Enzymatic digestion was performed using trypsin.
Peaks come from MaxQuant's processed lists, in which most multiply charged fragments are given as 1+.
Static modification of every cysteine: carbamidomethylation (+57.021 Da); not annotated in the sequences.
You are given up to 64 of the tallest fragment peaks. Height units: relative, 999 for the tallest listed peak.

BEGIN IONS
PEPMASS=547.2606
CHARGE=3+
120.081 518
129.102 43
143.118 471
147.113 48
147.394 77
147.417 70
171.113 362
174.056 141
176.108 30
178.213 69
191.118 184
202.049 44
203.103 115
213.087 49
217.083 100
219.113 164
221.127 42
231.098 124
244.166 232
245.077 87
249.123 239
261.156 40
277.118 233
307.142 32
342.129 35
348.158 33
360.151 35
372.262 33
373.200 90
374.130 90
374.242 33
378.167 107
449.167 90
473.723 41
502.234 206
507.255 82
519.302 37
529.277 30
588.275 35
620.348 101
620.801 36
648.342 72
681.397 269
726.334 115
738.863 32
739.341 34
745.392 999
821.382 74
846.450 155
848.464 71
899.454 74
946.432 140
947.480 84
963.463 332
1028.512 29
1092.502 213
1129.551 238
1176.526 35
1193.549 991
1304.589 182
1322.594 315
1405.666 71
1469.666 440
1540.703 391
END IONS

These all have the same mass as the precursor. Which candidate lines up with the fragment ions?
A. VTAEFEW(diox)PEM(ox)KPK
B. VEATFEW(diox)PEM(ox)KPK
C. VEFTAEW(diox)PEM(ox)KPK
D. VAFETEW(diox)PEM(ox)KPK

D, peptide VAFETEW(diox)PEM(ox)KPK. b and y ions matched to peaks: 10 for A, 10 for B, 10 for C and 14 for D.

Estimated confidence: strong, 90%
Fragment annotation:
120.081: imm. F
129.102: y_1-H2O
143.118: a_2
147.113: y_1
171.113: b_2
191.118: int(AF-CO)
203.103: int(ET-CO)
213.087: int(ET-H2O)
219.113: int(AF)
231.098: int(ET)
244.166: y_2
249.123: int(FE-CO)
277.118: int(FE)
348.158: int(AFE)
372.262: y_3
373.200: y_6^2+
378.167: int(FET)
449.167: int(TEW(diox))
473.723: y_7-NH3^2+
502.234: int(PEM(ox)K)
519.302: y_4
588.275: y_9-H2O^2+
648.342: y_5
681.397: y_6-CH4SO
726.334: y_11-H2O^2+
745.392: y_6
946.432: y_7-NH3
963.463: y_7
1028.512: y_8-CH4SO
1092.502: y_8
1129.551: y_9-CH4SO
1176.526: y_9-NH3
1193.549: y_9
1304.589: y_10-H2O
1322.594: y_10
1405.666: y_11-CH4SO
1469.666: y_11
1540.703: y_12